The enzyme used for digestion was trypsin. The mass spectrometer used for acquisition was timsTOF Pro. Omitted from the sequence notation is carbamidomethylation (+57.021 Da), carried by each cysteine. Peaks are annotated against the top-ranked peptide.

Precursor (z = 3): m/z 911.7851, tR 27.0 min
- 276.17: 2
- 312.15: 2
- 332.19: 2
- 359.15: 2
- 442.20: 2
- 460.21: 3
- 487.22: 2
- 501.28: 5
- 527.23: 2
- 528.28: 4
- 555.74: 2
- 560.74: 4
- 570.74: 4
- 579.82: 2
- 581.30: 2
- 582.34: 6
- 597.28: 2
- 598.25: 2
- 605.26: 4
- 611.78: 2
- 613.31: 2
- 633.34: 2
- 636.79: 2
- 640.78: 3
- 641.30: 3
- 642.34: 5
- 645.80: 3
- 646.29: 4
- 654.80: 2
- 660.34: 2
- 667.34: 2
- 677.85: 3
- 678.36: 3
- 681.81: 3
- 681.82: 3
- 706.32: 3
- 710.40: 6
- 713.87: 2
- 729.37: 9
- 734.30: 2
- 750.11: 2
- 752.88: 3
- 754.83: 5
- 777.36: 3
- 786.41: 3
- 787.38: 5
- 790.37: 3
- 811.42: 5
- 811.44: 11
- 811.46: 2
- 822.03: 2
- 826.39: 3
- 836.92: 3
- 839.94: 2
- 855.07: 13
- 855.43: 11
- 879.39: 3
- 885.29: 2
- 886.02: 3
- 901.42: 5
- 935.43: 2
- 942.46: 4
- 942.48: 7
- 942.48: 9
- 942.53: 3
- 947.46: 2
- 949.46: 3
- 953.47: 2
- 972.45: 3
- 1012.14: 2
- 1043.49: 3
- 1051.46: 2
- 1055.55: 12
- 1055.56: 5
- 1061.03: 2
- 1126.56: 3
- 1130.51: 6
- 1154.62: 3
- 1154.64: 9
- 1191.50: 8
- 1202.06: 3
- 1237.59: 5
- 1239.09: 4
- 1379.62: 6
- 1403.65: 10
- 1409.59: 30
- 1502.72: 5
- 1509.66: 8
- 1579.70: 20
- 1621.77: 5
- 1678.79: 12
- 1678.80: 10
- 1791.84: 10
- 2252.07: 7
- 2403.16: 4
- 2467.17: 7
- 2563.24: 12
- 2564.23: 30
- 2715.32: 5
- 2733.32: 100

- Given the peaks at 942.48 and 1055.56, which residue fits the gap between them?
  Gap of 113.08 observed, consistent with residue mass 113.08 for leucine or isoleucine (L/I).

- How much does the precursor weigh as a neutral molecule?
  2732.333 Da = 3 × (m/z − 1.00728).

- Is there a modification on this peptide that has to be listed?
  Modifications to report: none.

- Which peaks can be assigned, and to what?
  - 582.34: y6
- 710.40: y7
- 811.44: y8
- 942.48: y9
- 1055.56: y10
- 528.28: y10++
- 1154.64: y11
- 642.34: y12++
- 677.85: y13++
- 1061.03: y21++
- 2252.07: y22
- 1126.56: y22++
- 2563.24: y25
- 613.31: b6
- 879.39: b8
- 654.80: b13++
- 1379.62: b14
- 1579.70: b16
- 790.37: b16++
- 1678.79: b17
- 1791.84: b18
- 633.34: y12-H2O++
- 645.80: b13-H2O++
- 2733.32: p
- 359.15: internal SAAE
- 678.36: y13++ isotope
- 2564.23: y25 isotope

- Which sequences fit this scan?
  GIPVDMHEGEGVSAAEVIMTQLHAGGK [98%]

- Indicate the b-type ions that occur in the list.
  b6, b8, b13, b14, b16, b17 and b18.

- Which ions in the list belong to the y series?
  y6, y7, y8, y9, y10, y11, y12, y13, y21, y22 and y25.

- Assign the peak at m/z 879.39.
  The m/z 879.39 peak is b8, meaning the first 8 residues (GIPVDMHE), charge 1+.

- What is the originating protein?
  DNA gyrase subunit B (gyrB, P0CAX1), residues 82 to 108.